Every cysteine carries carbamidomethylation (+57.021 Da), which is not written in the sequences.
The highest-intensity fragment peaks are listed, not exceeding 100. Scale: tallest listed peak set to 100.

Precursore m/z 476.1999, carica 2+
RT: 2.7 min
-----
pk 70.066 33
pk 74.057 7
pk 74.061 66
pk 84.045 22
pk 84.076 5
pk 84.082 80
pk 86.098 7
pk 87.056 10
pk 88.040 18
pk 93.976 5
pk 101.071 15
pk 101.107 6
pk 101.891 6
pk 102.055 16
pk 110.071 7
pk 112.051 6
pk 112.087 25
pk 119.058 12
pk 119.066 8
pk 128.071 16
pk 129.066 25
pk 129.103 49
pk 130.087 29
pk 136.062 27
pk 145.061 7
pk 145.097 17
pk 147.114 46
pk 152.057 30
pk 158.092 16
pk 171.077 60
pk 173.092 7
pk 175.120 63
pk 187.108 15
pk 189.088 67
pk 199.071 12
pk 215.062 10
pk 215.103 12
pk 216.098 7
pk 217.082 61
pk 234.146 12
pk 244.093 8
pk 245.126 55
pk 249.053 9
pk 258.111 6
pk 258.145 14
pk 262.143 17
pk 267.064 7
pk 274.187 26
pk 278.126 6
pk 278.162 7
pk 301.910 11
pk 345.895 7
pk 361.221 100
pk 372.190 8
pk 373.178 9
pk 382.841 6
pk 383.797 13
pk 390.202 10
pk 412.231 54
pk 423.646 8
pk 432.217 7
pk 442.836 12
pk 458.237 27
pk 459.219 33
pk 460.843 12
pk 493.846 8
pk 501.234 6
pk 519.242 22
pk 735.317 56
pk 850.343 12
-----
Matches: {"TDSEEQDK": 0.99}
Molecular formula: C36H58N10O20
Calculated mass: 950.3829 Da
Error: +2.5 ppm
Bond coverage: 6 of 7
Protein's organism: Homo sapiens
Fragment assignments:
- a1+, 74.06
- imm. E-H2O, 84.05
- imm. K-NH3, 84.08
- imm. D, 88.04
- imm. Q, 101.07
- imm. K, 101.11
- imm. E, 102.06
- y1-H2O+, 129.10
- y1-NH3+, 130.09
- y1+, 147.11
- a2+, 189.09
- b2-H2O+, 199.07
- b2+, 217.08
- y2+, 262.14
- y3-H2O+, 372.19
- y3-NH3+, 373.18
- y3+, 390.20
- y4-H2O+, 501.23
- y4+, 519.24
- y6+, 735.32
- y7+, 850.34

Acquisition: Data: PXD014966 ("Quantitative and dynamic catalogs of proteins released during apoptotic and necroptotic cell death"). The sample material stems from Homo sapiens. Conditions of this sample: time: 7 h; method: label-free. Proteins were subjected to digestion with trypsin. Method used for fragmentation: HCD.